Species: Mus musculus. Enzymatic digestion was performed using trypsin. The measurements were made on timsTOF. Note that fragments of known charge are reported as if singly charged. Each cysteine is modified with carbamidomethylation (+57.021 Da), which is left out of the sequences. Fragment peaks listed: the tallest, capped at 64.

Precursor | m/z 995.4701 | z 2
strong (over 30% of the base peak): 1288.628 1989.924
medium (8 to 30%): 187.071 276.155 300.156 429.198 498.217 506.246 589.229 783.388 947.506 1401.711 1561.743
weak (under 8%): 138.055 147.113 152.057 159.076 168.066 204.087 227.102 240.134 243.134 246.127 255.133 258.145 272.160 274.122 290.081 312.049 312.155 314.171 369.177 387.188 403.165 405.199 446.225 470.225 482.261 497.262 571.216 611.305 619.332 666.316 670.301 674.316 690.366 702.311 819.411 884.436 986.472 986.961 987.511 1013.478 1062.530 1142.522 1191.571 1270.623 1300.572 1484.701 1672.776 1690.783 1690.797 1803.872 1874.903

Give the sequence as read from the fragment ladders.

The precursor appears at m/z 995.4701 with charge 2+; its neutral mass is 1988.926 Da.

y fragments, read from the C-terminus, starting with one water and one proton (19.018):
y1 147.113: +128.095 = K
y2 276.155: +129.042 = E
y3 405.199: +129.044 = E
y4 506.246: +101.047 = T
y5 619.332: +113.086 = L/I
y6 690.366: +71.034 = A
y7 819.411: +129.045 = E
y8 947.506: +128.095 = K
y9 1062.530: +115.024 = D
y10 1191.571: +129.041 = E
y11 1288.628: +97.057 = P
y12 1401.711: +113.083 = L/I
y13 1561.743: +160.032 = C(+57.02)
y14 1690.783: +129.040 = E
y15 1803.872: +113.089 = L/I
y16 1874.903: +71.031 = A
Taking the last y ion from MH+ leaves 115.03 = D

In the b series, reading runs from the N-terminus and begins at a proton (1.007):
b 187.071: +186.064 = a gap consistent with W, or A + D, or E + G
b 300.156: +113.085 = L/I
b 429.198: +129.042 = E
b 589.229: +160.031 = C(+57.02)
b 702.311: +113.082 = L/I
b 1300.572: +598.261 = a stretch that the mass alone does not identify
b 1484.701: +184.129 = a gap consistent with A + L/I

DALECLPEDKEALTEEK matches; calculated mass 1988.925 Da. The mass differences alone cannot distinguish L from I.

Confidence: very high, 99%
Peak labels: 147.113 y1, 159.076 a2, 187.071 b2, 227.102 int. PE, 243.134 int. LE, 246.127 int. CL-CO, 258.145 y2-H2O, 272.160 a3, 274.122 int. CL, 276.155 y2, 290.081 int. EC, 300.156 b3, 314.171 int. ALE, 387.188 y3-H2O, 403.165 int. LEC, 405.199 y3, 429.198 b4, 470.225 int. PEDK, 506.246 y4, 571.216 b5-H2O, 589.229 b5, 619.332 y5, 670.301 int. PEDKEA, 674.316 a6, 690.366 y6, 702.311 b6, 819.411 y7, 947.506 y8, 986.472 p-H2O²⁺, 986.961 p-NH3²⁺, 1062.530 y9, 1191.571 y10, 1270.623 y11-H2O, 1288.628 y11, 1300.572 b11, 1401.711 y12, 1484.701 b13, 1561.743 y13, 1672.776 y14-H2O, 1690.783 y14, 1803.872 y15, 1874.903 y16, 1989.924 p